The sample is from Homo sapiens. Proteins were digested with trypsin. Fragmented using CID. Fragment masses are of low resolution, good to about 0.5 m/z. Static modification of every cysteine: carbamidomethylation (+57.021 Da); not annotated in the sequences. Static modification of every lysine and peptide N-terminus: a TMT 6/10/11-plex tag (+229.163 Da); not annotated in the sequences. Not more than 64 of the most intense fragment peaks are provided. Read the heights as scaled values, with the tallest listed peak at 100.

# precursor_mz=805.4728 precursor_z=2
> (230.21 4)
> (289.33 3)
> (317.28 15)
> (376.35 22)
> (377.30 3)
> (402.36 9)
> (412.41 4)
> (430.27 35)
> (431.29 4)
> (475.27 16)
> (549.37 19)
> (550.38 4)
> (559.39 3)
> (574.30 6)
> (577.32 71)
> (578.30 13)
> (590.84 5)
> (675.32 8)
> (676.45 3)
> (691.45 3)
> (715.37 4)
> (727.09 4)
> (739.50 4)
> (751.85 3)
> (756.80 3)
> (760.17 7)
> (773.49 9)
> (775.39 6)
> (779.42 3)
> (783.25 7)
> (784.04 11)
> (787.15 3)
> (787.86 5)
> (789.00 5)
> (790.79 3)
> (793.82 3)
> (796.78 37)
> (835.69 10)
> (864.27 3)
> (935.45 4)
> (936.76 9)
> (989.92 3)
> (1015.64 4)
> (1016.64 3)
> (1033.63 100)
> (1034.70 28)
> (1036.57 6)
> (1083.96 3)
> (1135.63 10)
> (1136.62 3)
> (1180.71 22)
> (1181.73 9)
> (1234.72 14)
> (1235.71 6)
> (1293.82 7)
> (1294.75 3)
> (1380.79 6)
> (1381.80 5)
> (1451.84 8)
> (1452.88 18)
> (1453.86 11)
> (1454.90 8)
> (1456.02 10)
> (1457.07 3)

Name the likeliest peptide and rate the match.
SLFPTCTVVK
Certainty: 99%

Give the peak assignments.
m/z 289.33: a1
m/z 317.28: b1
m/z 376.35: y1
m/z 377.30: y1 iso1
m/z 402.36: a2
m/z 412.41: b2-H2O
m/z 430.27: b2
m/z 431.29: b2 iso1
m/z 475.27: y2
m/z 549.37: a3
m/z 559.39: b3-H2O
m/z 577.32: b3
m/z 578.30: b3 iso1
m/z 590.84: y8++
m/z 775.39: b5
m/z 796.78: p-H2O++
m/z 835.69: y5
m/z 935.45: b6
m/z 936.76: y6
m/z 1015.64: y7-H2O
m/z 1033.63: y7
m/z 1034.70: y7 iso1
m/z 1036.57: b7
m/z 1135.63: b8
m/z 1136.62: b8 iso1
m/z 1180.71: y8
m/z 1181.73: y8 iso1
m/z 1234.72: b9
m/z 1235.71: b9 iso1
m/z 1293.82: y9
m/z 1294.75: y9 iso1

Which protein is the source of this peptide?
Metalloreductase STEAP3 (STEAP3, Q658P3), residues 135 to 144.

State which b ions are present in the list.
b1, b2, b3, b5, b6, b7, b8 and b9.

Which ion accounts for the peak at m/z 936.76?
m/z 936.76 represents y6, namely the last 6 residues (TCTVVK), charge 1+.